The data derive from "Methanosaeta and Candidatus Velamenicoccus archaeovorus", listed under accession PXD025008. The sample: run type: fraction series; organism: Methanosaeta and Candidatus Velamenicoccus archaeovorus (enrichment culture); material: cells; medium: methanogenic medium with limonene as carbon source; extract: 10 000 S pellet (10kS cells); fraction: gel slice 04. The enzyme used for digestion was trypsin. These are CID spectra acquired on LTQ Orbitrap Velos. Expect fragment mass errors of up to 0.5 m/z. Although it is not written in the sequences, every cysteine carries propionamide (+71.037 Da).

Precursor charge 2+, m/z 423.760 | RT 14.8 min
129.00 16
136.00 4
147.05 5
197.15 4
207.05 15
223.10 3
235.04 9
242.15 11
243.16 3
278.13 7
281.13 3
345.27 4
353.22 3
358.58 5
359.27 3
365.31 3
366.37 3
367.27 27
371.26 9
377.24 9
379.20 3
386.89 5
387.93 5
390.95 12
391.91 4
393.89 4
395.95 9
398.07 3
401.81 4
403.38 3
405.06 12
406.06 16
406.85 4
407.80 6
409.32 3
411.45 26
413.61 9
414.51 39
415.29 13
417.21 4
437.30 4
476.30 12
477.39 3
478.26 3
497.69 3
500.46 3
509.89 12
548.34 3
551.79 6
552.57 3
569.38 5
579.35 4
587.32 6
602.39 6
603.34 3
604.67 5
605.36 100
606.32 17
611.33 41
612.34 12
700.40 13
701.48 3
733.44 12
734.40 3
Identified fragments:
ion	m/z
y(1) +K	147.05
y(2) +M	278.13
y(3) +V	377.24
y(4) +V	476.30
y(5) +E	605.36
y(6) +K	733.44
y(6)++	367.27
b(2) +LK	242.15
b(3) +E	371.26
b(5) +VV	569.38
b(6) +M	700.40
y(3)-H2O	359.27
y(5)-H2O	587.32
b(3)-H2O	353.22
prec-H2O++	414.51
y(4) isotope	477.39
y(5) isotope	606.32
b(6) isotope	701.48
y(6) isotope	734.40
Top candidate: LKEVVMK, almost certain, 99%
Modified residues: none | Molecular formula: C38H71N9O10S | Monoisotopic mass: 845.5045 Da | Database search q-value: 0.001 | Observed mass: 845.505 Da | Residues whose order the peaks leave open: none